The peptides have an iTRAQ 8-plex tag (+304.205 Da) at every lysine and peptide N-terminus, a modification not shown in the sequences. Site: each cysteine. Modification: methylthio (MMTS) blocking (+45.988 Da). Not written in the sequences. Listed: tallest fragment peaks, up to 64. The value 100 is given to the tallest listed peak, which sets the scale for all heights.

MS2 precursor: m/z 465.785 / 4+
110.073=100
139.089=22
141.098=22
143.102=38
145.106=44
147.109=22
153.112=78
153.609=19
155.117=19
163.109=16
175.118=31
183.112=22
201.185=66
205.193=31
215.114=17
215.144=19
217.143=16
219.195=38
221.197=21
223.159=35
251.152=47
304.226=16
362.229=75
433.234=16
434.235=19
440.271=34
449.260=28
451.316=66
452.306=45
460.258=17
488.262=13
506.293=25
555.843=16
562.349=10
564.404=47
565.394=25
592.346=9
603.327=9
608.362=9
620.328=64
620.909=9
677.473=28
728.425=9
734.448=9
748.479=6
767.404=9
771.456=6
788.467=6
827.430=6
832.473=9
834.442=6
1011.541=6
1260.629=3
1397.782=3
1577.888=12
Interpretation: GSGNLEAIHIIK
Estimated probability: 99%
PTMs: only the fixed ones
Monoisotopic mass: 1859.1090 Da
Source protein: T-complex protein 1 subunit beta (CCT2, P78371)
Location: 192-203
Assigned peaks:
451.316  y1
564.404  y2
677.473  y3
620.909  y8^2
362.229  b1
449.260  b2
506.293  b3
620.328  b4
555.843  y7-NH3^2
110.073  immonium H

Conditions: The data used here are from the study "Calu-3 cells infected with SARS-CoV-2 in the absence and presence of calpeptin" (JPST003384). This sample is of Homo sapiens origin. Sample conditions: strain: Calu-3; material: cells. For digestion, trypsin was used. These spectra were measured on TripleTOF 5600.